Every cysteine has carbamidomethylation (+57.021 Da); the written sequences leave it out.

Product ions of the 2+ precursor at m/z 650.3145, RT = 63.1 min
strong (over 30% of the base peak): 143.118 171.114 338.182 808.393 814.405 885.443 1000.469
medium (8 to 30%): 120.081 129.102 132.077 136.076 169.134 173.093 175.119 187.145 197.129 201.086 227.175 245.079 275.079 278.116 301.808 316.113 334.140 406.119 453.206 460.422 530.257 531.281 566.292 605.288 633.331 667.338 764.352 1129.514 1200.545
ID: VAEDAFTLDYR
Estimated confidence: confident
Alternative assignments: none in contention
Modifications: none
Elemental formula: C58H86N14O20
Mass error: +0.1 ppm
Bond coverage: 10 of 10
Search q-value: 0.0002
Residues whose order the peaks leave open: none
Annotation: 338.182 [y2+] | 171.114 [b2+] | 143.118 [a2+] | 814.405 [y6+] | 885.443 [y7+] | 1000.469 [y8+] | 120.081 [imm F] | 667.338 [y5+] | 175.119 [y1+] | 1129.514 [y9+] | 136.076 [imm Y] | 201.086 [int. AE] | 173.093 [int. AE-CO] | 1200.545 [y10+] | 316.113 [int. AED] | 453.206 [y3+] | 566.292 [y4+] | 334.140 [int. DAF]

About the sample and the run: Organisms in this study: Bos taurus and Mus musculus. Conditions of this sample: material: retina serial section; section number: 1. The proteins had been digested by trypsin. Instrument: Q Exactive HF; fragmentation: HCD.